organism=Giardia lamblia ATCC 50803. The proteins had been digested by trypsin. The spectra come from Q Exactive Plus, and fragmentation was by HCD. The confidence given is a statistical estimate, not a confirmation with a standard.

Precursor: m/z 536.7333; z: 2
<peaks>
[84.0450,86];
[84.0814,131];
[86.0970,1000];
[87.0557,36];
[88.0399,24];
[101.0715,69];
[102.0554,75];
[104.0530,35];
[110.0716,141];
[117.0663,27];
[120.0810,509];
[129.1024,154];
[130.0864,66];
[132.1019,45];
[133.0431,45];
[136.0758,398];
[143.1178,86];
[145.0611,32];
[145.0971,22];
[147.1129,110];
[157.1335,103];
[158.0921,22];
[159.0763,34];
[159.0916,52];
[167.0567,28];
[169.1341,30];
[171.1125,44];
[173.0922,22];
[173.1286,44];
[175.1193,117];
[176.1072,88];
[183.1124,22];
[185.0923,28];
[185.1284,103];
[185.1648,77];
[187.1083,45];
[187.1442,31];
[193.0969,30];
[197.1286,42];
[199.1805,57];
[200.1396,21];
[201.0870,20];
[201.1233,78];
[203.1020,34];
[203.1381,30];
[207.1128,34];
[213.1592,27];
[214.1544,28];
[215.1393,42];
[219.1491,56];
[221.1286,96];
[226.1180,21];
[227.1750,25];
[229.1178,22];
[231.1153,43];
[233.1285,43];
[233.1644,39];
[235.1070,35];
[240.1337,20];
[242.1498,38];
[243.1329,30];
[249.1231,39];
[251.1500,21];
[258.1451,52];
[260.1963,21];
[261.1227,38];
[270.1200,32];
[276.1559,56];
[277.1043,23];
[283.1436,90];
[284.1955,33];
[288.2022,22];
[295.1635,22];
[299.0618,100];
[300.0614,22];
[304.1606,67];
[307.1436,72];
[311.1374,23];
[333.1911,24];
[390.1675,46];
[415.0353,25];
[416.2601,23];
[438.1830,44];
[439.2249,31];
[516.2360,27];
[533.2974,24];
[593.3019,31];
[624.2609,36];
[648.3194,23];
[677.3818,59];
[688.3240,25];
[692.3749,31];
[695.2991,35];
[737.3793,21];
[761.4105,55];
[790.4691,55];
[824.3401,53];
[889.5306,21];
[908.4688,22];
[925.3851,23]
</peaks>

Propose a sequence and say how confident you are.
FTEAWMC(+57.02)K [0.99]

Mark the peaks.
m/z 147.1129: y1+
m/z 307.1436: y2+
m/z 438.1830: y3+
m/z 624.2609: y4+
m/z 695.2991: y5+
m/z 824.3401: y6+
m/z 925.3851: y7+
m/z 249.1231: b2+
m/z 129.1024: y1-H2O+
m/z 130.0864: y1-NH3+
m/z 231.1153: b2-H2O+
m/z 221.1286: a2+
m/z 84.0450: imm(E-H2O)
m/z 84.0814: imm(K-NH3)
m/z 102.0554: imm(E)
m/z 104.0530: imm(M)
m/z 120.0810: imm(F)
m/z 133.0431: imm(C(cam))
m/z 159.0916: imm(W)

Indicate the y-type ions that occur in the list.
y1, y2, y3, y4, y5, y6 and y7.

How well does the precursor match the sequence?
The mass error is +0.3 ppm, as the calculated m/z is 536.7332.

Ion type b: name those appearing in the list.
b2.

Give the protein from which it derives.
RAN binding protein 1 (GL50803_0016969, A8B911, Giardia intestinalis), residues 108 to 115.